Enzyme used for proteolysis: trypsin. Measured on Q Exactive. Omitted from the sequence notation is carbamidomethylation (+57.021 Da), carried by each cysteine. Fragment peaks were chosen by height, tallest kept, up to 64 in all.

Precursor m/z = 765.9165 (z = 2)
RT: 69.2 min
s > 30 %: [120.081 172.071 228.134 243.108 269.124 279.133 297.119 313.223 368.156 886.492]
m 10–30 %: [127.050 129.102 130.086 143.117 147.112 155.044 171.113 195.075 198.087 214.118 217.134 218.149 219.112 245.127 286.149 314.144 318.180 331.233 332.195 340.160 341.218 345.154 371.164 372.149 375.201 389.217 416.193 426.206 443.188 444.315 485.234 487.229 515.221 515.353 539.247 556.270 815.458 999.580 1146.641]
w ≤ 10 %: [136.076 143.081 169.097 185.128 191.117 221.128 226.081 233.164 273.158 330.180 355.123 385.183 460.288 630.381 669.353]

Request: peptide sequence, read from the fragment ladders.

The precursor, m/z 765.9165 with charge state 2+, has neutral mass 1529.818 Da.

y ions read from the C-terminal end; the starting point is water plus a proton (19.018):
y1 147.112: +128.094 = K
y2 218.149: +71.037 = A
y3 331.233: +113.084 = L/I
y4 444.315: +113.082 = L/I
y5 515.353: +71.038 = A
y6 630.381: +115.028 = D
y8 815.458: +185.077 = a gap consistent with A + N, or G + Q
y9 886.492: +71.034 = A
y10 999.580: +113.088 = L/I
y11 1146.641: +147.061 = F
Subtracting the last y ion from MH+: 384.18 = an unresolved gap

Take a proton (1.007) as the start and read the b series from the N-terminus:
b2 172.071: +171.064 = a gap consistent with G + N
b3 243.108: +71.037 = A
b4 314.144: +71.036 = A
b5 385.183: +71.039 = A

The steps fix {171.064}AAAFLA{185.077}DALLAK, where a mass stands for residues that they leave open. Leu and Ile weigh the same, so both are written L.

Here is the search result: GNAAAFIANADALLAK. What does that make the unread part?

GN weighs 171.064, for the gap of 171.064.
NA weighs 185.080, for the gap of 185.077.
Its calculated mass is 1529.820 Da, and the precursor gives 1529.818.

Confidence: 0.99
Assigned peaks: 120.081 = imm(F), 129.102 = y1-H2O, 130.086 = y1-NH3, 143.081 = internal AA, 147.112 = y1, 155.044 = b2-NH3, 172.071 = b2, 185.128 = internal IA, 191.117 = internal AF-CO, 214.118 = internal AAA, 218.149 = y2, 219.112 = internal AF, 226.081 = b3-NH3, 243.108 = b3, 286.149 = a4, 297.119 = b4-NH3, 313.223 = y3-H2O, 314.144 = b4, 331.233 = y3, 332.195 = internal AFI, 368.156 = b5-NH3, 372.149 = internal ANAD, 385.183 = b5, 444.315 = y4, 515.221 = b6-NH3, 515.353 = y5, 630.381 = y6, 815.458 = y8, 886.492 = y9, 999.580 = y10, 1146.641 = y11